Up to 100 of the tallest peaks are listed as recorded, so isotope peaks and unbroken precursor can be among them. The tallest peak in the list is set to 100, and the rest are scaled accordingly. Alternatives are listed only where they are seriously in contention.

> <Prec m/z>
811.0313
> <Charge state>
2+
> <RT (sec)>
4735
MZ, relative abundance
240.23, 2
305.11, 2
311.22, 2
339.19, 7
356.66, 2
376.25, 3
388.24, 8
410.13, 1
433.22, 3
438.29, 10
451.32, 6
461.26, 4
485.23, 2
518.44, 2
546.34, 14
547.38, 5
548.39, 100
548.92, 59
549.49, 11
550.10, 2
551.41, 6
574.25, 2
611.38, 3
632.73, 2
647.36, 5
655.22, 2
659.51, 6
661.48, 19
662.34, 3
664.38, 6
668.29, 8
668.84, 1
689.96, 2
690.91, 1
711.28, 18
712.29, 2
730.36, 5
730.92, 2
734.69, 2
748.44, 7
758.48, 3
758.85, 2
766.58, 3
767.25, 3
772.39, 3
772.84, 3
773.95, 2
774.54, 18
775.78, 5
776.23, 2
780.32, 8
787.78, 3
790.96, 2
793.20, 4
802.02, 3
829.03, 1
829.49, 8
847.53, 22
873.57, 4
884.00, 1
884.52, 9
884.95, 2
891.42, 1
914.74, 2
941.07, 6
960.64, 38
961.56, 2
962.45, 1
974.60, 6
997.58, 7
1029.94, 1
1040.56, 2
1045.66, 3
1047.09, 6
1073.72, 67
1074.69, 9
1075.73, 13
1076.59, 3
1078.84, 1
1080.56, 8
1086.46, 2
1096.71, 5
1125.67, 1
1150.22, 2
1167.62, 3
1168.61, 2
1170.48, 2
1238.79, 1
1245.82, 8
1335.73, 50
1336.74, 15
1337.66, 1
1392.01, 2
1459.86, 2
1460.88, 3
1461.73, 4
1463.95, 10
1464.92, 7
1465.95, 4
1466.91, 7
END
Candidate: [TMTpro]-AGITTVIIPK[TMTpro], probability 0.99
Formula: C63[13C]14H135N13[15N]4O19 | Mass error: +0.6 ppm | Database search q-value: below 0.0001 | From protein: Lon protease (lon, A0A291QFG1) | Residues: 750-759 | Order not shown by the fragments: none
Assigned peaks:
451.32	y1
548.39	y2
661.48	y3
774.54	y4
873.57	y5
974.60	y6
1075.73	y7
1245.82	y9
376.25	b1
433.22	b2
546.34	b3
647.36	b4
748.44	b5
847.53	b6
960.64	b7
1073.72	b8
730.36	b5-H2O
829.49	b6-H2O
518.44	a3
802.02	p-H2O(2+)
547.38	b3 M+1
662.34	y3 M+1
961.56	b7 M+1
1074.69	b8 M+1
1076.59	y7 M+1

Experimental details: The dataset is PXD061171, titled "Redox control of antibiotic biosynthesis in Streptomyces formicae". Taxon: Streptomyces formicae. Conditions of this sample: material: whole-cell biomass; medium: SFM agar; time: 5 days growth. Proteins were cut into peptides with trypsin. Mass spectrometer: Orbitrap Eclipse. Fragmentation method: CID. MS2 resolution: low (0.5 m/z tolerance).